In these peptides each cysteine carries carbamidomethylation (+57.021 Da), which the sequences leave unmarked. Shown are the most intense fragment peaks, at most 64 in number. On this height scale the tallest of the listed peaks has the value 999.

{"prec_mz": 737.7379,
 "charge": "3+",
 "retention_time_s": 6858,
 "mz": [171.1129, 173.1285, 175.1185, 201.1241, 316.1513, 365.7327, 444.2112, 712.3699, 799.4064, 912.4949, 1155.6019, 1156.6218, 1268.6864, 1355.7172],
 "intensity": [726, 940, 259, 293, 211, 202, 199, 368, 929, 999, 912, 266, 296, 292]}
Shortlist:
1) IGASIDSIVSLGSVLSGTHLER | 90%
Molecular formula: C95H163N27O33 | Calculated mass: 2210.1907 Da | Share of listed intensity explained: 90% | Bond coverage: 8 of 21 | Order not shown by the fragments: I1-G2, A3-V9, G12-V14, G17-E21
Identified fragments: y8+ (912.4949) | int SI-CO (173.1285) | y7+ (799.4064) | y11+ (1155.6019) | b2+ (171.1129) | y6+ (712.3699) | y12+ (1268.6864) | int SI (201.1241) | y13+ (1355.7172) | y1+ (175.1185) | int SID (316.1513)

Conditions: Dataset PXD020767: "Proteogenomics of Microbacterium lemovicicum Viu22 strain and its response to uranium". Sample source (organism): Microbacterium sp. LEw-1055. Sample details: strain: Viu22. For digestion, trypsin was used. Tandem mass spectra were obtained on Q Exactive HF.